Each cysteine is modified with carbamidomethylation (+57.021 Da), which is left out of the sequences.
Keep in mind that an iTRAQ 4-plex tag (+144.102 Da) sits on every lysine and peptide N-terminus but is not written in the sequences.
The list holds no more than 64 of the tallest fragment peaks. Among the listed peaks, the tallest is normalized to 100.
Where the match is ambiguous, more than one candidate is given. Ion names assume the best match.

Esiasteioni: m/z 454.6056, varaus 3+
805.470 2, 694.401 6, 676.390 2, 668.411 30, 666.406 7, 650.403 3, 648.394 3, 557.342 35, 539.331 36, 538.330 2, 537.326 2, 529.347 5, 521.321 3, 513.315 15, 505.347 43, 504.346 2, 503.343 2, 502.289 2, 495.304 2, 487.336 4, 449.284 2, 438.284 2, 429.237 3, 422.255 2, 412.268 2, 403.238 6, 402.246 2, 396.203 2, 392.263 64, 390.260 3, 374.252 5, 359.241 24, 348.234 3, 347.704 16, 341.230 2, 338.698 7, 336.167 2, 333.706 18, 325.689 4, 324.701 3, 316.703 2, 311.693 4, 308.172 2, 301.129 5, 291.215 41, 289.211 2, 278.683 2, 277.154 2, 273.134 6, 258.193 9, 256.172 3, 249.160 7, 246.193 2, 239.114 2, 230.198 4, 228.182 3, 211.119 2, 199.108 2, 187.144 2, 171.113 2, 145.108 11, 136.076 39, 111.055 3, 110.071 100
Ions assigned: {"110.071": "H immonium", "392.263": "y2+", "505.347": "y3+", "291.215": "y1+", "136.076": "Y immonium", "539.331": "b4-H2O+", "557.342": "b4+", "668.411": "y4+", "359.241": "b2+", "347.704": "b5++", "145.108": "cleaved tag", "258.193": "b1+", "666.406": "a5+", "338.698": "b5-H2O++", "249.160": "internal-YL-CO", "694.401": "b5+", "403.238": "y5++", "273.134": "internal-HY-CO", "301.129": "internal-HY", "529.347": "a4+", "374.252": "y2-H2O+", "487.336": "y3-H2O+", "230.198": "a1+", "429.237": "b6++", "650.403": "y4-H2O+", "341.230": "b2-H2O+", "171.113": "internal-TP-CO", "438.284": "b3-H2O+", "805.470": "y5+", "277.154": "internal-YL", "502.289": "y7++", "199.108": "internal-TP", "211.119": "internal-TH-CO", "676.390": "b5-H2O+", "239.114": "internal-TH", "336.167": "internal-PTH"}
Call: LTPTHYLTK 0.99
Intensity explained: 85%
Backbone bonds with an ion: 7 of 8
From protein: Dolichyl-diphosphooligosaccharide--protein glycosyltransferase subunit 2 (Rpn2, Q9DBG6)
Order not fixed by the main ion series: P3-T4

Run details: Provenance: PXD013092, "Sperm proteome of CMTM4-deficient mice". Organism of origin: Mus musculus. Sample conditions: material: sperm; itraq mix: Cmtm4 knockout and wild type. Proteolytic enzyme: trypsin. Which instrument? Q Exactive.